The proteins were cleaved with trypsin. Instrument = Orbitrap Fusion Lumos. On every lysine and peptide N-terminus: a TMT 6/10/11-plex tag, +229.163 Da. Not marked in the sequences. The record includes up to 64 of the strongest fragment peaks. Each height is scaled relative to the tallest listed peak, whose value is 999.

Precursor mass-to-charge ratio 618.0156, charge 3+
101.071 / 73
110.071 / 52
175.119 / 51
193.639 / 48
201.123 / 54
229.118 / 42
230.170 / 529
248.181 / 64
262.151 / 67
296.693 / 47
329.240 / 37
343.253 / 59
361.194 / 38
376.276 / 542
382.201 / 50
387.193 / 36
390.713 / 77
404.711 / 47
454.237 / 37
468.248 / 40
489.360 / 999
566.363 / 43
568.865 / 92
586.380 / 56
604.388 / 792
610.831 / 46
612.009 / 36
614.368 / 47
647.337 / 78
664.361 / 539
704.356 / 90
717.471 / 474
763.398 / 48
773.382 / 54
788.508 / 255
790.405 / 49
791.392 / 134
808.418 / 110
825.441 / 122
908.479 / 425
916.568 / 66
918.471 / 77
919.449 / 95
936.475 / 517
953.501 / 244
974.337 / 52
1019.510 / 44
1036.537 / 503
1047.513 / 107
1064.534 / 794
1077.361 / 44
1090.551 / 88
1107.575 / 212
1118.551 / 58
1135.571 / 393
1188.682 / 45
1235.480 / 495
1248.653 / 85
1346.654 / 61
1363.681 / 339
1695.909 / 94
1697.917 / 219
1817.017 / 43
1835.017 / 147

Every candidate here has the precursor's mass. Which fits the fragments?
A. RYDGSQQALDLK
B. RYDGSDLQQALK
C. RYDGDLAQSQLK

Answer: A, RYDGSQQALDLK. Matched b and y ions stand at 17 for A, 10 for B and 7 for C.

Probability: 99%
Peaks accounted for: y2 (489.360) | b7 (1064.534) | y3 (604.388) | y1 (376.276) | b3 (664.361) | cleaved tag (230.170) | b6 (936.475) | a7 (1036.537) | y4 (717.471) | a6 (908.479) | b8 (1135.571) | b10 (1363.681) | y5 (788.508) | a8 (1107.575) | b5-NH3 (791.392) | b5 (808.418) | b7-NH3 (1047.513) | b6-NH3 (919.449) | b4-NH3 (704.356) | b9 (1248.653) | b3-NH3 (647.337) | b6-H2O (918.471) | imm(Q) (101.071) | y6 (916.568) | b10-NH3 (1346.654) | b8-NH3 (1118.551) | y3-H2O (586.380) | int. LD-CO (201.123) | b5-H2O (790.405) | b1^2+ (193.639) | b5^2+ (404.711) | y9 (1188.682) | int. LD (229.118) | b4^2+ (361.194) | precursor-H2O^3+ (612.009)